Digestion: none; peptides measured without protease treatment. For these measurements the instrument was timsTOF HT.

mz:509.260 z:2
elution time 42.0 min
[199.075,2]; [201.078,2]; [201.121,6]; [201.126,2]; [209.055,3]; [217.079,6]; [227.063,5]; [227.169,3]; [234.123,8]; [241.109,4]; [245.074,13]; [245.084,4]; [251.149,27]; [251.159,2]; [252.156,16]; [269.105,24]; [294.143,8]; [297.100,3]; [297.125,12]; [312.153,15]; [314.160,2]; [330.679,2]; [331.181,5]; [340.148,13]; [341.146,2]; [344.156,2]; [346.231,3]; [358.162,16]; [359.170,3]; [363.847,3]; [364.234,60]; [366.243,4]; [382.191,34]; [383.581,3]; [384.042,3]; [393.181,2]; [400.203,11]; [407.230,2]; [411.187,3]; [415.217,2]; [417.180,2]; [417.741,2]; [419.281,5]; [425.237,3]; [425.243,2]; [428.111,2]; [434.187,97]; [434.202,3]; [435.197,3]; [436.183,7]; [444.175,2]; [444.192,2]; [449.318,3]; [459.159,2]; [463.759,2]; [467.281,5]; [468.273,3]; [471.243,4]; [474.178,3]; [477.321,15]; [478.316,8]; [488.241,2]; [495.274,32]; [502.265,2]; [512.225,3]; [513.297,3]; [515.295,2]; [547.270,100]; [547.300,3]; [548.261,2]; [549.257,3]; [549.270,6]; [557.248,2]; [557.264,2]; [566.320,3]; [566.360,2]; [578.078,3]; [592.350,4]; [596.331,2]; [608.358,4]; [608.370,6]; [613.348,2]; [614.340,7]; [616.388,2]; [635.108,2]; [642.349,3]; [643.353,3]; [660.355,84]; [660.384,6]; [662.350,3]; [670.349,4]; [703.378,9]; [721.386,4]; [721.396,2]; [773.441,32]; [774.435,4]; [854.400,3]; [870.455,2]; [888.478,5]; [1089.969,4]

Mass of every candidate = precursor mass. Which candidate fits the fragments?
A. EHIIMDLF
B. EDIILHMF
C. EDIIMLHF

The answer is EDIILHMF, option B. Tally of matched b and y ions: 1 for A, 11 for B and 8 for C.

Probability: 0.99
Ion assignments: 217.079 -> a2; 227.063 -> b2-H2O; 245.074 -> b2; 251.149 -> int. LH; 269.105 -> int. HM; 297.125 -> y2; 330.679 -> y5²⁺; 340.148 -> b3-H2O; 358.162 -> b3; 364.234 -> int. ILH; 382.191 -> int. LHM; 434.187 -> y3; 471.243 -> b4; 477.321 -> int. IILH; 495.274 -> int. ILHM; 547.270 -> y4; 566.320 -> b5-H2O; 660.355 -> y5; 703.378 -> b6-H2O; 721.386 -> b6; 773.441 -> y6; 870.455 -> y7-H2O; 888.478 -> y7